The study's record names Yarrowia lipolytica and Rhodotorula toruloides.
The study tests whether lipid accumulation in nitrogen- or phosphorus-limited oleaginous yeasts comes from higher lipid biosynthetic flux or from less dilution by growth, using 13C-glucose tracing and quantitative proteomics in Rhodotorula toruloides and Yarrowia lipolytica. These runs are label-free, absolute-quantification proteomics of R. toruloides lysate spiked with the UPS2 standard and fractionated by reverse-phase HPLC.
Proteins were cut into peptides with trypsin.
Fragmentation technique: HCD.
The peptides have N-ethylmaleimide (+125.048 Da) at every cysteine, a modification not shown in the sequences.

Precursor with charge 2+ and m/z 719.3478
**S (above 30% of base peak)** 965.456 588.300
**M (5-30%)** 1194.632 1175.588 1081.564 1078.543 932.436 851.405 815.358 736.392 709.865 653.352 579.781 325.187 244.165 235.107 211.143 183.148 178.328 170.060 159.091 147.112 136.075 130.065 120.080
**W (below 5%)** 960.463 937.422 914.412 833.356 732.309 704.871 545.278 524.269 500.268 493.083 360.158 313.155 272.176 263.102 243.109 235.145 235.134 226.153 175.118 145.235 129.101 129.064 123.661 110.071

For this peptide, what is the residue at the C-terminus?
Lysine, symbol K.

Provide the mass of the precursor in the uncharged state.
The calculation (m/z − 1.00728) × 2 returns 1436.681 Da.

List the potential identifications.
DFPINDEYTVPK 99%

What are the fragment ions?
y1 = 147.112 | y2 = 244.165 | y6 = 736.392 | y7 = 851.405 | y8 = 965.456 | y9 = 1078.543 | y10 = 1175.588 | y10^2 = 588.300 | b2 = 263.102 | b3 = 360.158 | y1-H2O = 129.101 | y2-H2O = 226.153 | y10-NH3^2 = 579.781 | a2 = 235.107 | int(PI-CO) = 183.148 | int(PI) = 211.143 | int(PIN) = 325.187 | imm(F) = 120.080 | imm(Y) = 136.075

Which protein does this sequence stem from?
sterol 22-desaturase (Rt10032_c07g3087, A0A511KFB2, Rhodotorula toruloides), residues 391 to 402 (other genes whose proteins hold it: 3).

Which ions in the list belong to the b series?
b2 and b3.